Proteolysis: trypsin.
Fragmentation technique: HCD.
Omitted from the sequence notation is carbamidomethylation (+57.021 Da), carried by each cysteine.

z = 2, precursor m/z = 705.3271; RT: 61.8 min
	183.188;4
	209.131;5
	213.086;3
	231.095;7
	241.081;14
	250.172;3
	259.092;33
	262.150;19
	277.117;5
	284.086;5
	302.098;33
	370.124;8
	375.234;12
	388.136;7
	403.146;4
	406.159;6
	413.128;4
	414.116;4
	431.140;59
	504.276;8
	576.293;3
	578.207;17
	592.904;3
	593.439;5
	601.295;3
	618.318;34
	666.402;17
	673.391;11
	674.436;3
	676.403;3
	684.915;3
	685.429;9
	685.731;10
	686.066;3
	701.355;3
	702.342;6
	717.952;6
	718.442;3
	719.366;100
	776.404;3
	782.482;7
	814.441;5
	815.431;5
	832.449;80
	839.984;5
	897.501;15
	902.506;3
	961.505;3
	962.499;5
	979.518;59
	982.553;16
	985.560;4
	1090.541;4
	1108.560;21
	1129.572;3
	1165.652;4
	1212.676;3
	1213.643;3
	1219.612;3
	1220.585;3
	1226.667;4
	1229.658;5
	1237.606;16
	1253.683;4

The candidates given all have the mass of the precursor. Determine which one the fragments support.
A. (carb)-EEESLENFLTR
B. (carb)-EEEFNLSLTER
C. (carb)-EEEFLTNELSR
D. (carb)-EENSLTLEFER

C; (carb)-EEEFLTNELSR. Ion types: b and y; matched: 5 for A, 7 for B, 12 for C and 3 for D.

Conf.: high
Annotated peaks: internal EE-CO = 231.095 | internal EE-H2O = 241.081 | internal EE = 259.092 | y2 = 262.150 | internal EF = 277.117 | b2-H2O = 284.086 | b2 = 302.098 | y3 = 375.234 | a3 = 403.146 | internal EEF = 406.159 | b3-H2O = 413.128 | b3 = 431.140 | y4 = 504.276 | b4 = 578.207 | y5-NH3 = 601.295 | y5 = 618.318 | y6-H2O = 701.355 | y6-NH3 = 702.342 | y6 = 719.366 | y7-H2O = 814.441 | y7-NH3 = 815.431 | y7 = 832.449 | y8-H2O = 961.505 | y8-NH3 = 962.499 | y8 = 979.518 | y9-H2O = 1090.541 | y9 = 1108.560 | y10-NH3 = 1220.585 | y10 = 1237.606